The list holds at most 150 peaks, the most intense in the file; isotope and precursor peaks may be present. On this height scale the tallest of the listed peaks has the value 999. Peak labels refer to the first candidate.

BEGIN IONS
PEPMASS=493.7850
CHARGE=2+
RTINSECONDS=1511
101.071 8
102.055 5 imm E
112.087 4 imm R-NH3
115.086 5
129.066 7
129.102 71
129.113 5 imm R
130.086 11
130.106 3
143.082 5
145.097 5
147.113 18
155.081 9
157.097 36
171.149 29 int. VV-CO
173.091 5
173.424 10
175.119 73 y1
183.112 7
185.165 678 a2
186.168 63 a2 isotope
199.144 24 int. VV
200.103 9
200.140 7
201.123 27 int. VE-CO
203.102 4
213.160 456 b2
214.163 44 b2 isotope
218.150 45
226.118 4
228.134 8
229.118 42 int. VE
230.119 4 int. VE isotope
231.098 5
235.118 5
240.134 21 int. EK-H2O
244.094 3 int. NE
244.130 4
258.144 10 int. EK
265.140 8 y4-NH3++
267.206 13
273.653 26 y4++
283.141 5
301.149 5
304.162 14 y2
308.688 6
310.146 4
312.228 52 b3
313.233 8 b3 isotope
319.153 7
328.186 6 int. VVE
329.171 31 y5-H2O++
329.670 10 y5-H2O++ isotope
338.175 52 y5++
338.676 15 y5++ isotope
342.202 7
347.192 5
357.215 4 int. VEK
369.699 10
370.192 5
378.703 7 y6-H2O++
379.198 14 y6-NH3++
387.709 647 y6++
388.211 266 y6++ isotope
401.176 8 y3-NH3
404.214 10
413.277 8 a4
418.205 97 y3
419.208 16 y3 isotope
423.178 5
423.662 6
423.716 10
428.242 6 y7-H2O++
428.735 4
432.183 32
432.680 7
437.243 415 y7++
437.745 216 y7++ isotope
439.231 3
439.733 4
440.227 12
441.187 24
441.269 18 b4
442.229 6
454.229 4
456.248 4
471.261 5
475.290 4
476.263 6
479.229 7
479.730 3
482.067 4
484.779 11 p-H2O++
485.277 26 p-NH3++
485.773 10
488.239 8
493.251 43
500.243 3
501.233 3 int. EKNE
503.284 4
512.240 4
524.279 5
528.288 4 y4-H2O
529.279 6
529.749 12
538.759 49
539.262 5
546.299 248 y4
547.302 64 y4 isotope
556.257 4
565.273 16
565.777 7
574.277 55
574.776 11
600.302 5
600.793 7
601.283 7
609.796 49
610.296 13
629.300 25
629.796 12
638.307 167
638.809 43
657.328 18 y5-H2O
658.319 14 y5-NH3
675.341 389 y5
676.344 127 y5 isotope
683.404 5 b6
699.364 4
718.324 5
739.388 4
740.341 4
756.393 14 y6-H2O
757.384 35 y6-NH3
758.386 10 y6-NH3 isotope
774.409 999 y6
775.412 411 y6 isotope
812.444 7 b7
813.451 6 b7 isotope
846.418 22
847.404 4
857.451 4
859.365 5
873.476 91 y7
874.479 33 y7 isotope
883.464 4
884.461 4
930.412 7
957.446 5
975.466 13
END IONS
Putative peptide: IVVEKNER
Chance of being right: 99%
Mods: none; Elemental formula: C42H75N13O14; Calculated monoisotopic mass: 985.5556 Da; Backbone bonds with an ion: 7 of 7; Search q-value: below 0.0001

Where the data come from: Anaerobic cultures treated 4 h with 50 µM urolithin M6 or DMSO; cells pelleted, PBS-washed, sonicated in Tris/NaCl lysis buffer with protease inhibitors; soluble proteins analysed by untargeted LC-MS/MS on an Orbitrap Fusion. Digestion of the proteins employed trypsin. MS/MS acquired on Orbitrap Fusion.